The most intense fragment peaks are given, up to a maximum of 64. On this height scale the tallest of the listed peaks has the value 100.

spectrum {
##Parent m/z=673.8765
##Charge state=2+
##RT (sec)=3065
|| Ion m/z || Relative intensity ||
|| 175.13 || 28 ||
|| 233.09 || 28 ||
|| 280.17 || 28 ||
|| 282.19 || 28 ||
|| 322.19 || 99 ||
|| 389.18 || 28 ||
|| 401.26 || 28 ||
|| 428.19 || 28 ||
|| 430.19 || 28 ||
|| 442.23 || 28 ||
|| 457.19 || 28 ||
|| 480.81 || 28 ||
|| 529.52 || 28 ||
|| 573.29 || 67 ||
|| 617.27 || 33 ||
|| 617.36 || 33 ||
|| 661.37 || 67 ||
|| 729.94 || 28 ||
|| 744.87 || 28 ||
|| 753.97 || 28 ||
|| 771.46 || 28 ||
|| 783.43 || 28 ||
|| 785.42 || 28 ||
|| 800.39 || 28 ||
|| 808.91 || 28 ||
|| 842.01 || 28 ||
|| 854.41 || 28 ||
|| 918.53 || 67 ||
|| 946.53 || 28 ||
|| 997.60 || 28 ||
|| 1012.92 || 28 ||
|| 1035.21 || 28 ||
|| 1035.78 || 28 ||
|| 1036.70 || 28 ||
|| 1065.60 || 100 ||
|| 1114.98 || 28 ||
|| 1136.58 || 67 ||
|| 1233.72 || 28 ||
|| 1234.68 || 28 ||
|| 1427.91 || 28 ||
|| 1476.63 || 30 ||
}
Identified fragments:
b3+ 282.19
y2+ 322.19
b6+ 573.29
y5+ 661.37
b8+ 783.43
y8+ 918.53
y9+ 1065.60
y10+ 1136.58
Likeliest peptide: IPAFGSIPIEFR
ID confidence: near certain
Error: -0.7 ppm
Cleavages seen: 7 of 11
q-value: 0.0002
Source protein: Xanthine dehydrogenase/oxidase (Xdh, Q00519)
Organism: Mus musculus
Residues the ladder does not order: I1-P2, G5-S6, I9-E10, F11-R12

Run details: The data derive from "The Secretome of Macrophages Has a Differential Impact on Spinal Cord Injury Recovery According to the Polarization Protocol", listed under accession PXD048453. The sample was sourced from Mus musculus. Sample conditions: strain: C57BL/6; material: secretome (conditioned medium) of spleen-derived macrophages; medium: RPMI with 1% penicillin-streptomycin (serum-free, 12 h conditioning). The protease used was trypsin. Data were collected on TripleTOF 6600.